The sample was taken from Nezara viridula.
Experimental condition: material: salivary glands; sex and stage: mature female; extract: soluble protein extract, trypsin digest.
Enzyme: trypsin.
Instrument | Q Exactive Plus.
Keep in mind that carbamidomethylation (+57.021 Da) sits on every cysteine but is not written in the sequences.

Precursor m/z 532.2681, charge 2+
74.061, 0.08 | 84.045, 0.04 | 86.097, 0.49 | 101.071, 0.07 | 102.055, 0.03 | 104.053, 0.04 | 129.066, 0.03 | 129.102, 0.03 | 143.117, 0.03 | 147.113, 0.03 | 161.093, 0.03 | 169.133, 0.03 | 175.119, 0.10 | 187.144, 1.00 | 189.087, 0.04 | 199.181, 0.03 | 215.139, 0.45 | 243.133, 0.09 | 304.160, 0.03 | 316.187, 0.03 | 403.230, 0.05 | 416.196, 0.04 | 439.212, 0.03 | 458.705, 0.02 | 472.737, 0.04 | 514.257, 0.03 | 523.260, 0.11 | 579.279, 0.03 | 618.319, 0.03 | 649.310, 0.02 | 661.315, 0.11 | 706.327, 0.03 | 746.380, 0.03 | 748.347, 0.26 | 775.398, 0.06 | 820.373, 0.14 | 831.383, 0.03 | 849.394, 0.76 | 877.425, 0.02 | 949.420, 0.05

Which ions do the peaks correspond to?
175.12 = y1 +R | 304.16 = y2 +E | 403.23 = y3 +V | 748.35 = y6 +SEE | 849.39 = y7 +T | 215.14 = b2 +TL | 316.19 = b3 +T | 831.38 = y7-H2O | 416.20 = y7-H2O++ | 472.74 = y8-H2O++ | 74.06 = a1 | 187.14 = a2 | 523.26 = prec-H2O++ | 161.09 = internal-TS-CO | 189.09 = internal-TS | 84.05 = E-H2O immonium | 86.10 = L/I immonium | 102.06 = E immonium

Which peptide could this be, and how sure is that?
- TLTSEEVER	high, 99%

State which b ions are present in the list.
b2 and b3.

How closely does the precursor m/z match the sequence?
Calculated m/z 532.2669 implies an error of +2.2 ppm.

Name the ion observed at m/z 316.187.
m/z 316.187: b3, the first 3 residues (TLT), charge 1+.

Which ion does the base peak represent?
Ion: a2. m/z: 187.144. Corresponds to the first 2 residues (TL), charge 1+, minus CO.